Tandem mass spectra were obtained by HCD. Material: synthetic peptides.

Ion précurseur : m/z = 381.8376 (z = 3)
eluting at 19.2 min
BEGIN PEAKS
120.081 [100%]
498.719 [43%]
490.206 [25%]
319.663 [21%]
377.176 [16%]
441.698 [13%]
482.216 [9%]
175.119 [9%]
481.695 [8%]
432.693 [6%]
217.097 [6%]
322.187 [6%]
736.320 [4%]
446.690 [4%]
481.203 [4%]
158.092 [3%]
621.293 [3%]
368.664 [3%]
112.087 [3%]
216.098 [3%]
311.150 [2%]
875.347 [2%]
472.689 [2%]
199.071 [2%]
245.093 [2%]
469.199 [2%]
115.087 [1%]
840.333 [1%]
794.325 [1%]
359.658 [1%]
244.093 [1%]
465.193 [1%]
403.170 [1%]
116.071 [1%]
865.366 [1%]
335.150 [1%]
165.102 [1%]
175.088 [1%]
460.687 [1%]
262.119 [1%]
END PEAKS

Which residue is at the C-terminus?
Arginine, written R.

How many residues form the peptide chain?
8 residues long.

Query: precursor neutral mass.
A neutral mass of 1142.491 Da follows from (m/z − 1.00728) × 3.

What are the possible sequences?
- FNEDRC[+57.0215]FR [high, 99%]

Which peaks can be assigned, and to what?
  175.119 y1
  322.187 y2
  482.216 y3
  319.663 y4++
  377.176 y5++
  441.698 y6++
  498.719 y7++
  262.119 b2
  158.092 y1-NH3
  465.193 y3-NH3
  621.293 y4-NH3
  311.150 y4-NH3++
  736.320 y5-NH3
  368.664 y5-NH3++
  865.366 y6-NH3
  432.693 y6-H2O++
  490.206 y7-NH3++
  245.093 b2-NH3
  216.098 int. NE-CO
  244.093 int. NE
  112.087 R-NH3 immonium
  120.081 F immonium

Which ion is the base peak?
Peak m/z 120.081 -> F immonium: the immonium ion of phenylalanine.